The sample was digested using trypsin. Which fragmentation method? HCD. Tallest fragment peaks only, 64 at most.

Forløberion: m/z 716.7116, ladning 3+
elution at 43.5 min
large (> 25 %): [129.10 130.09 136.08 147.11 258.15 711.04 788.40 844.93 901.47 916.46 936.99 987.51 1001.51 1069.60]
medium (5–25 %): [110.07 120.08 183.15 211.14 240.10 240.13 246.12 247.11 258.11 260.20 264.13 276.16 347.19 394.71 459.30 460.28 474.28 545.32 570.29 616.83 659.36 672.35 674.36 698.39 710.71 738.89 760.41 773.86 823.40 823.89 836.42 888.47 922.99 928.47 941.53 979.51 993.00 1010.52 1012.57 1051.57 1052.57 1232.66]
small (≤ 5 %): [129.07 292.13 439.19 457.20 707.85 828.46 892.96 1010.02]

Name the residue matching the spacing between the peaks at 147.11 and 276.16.
Taking the difference yields 129.05, in agreement with glutamate (E), residue mass 129.04.

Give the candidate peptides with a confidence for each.
RGFLANEQYGALRPDLAEK (0.99)

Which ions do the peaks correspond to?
{"b18++": 1001.51, "b15++": 844.93, "b17++": 936.99, "y1": 147.11, "y1-H2O": 129.10, "prec-NH3+++": 711.04, "y1-NH3": 130.09, "imm Y": 136.08, "y10": 1069.60, "b8": 916.46, "b16++": 901.47, "y18-H2O++": 987.51, "b7": 788.40, "y2-H2O": 258.15, "b6": 659.36, "y11": 1232.66, "b17-NH3++": 928.47, "y2": 276.16, "y4": 460.28, "b13++": 738.89, "b5": 545.32, "b18-NH3++": 993.00, "b4": 474.28, "prec-H2O+++": 710.71, "y6": 672.35, "b15-NH3++": 836.42, "b7++": 394.71, "QY-CO internal": 264.13, "y3": 347.19, "y11++": 616.83, "y8": 941.53, "imm F": 120.08, "EQ-H2O internal": 240.10, "a7": 760.41, "y10-NH3": 1052.57, "y9": 1012.57, "EQ internal": 258.11, "a8": 888.47, "b16-NH3++": 892.96, "GA internal": 129.07, "y7": 828.46, "QY internal": 292.13}

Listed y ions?
y1, y2, y3, y4, y6, y7, y8, y9, y10 and y11.

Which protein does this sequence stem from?
5'(3')-deoxyribonucleotidase, cytosolic type (Nt5c, Q9JM14, Mus musculus), residues 44 to 62.

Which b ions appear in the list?
b4, b5, b6, b7, b8, b13, b15, b16, b17 and b18.

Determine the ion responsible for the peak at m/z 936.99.
m/z 936.99 is identified as b17++, representing the first 17 residues (RGFLANEQYGALRPDLA), charge 2+.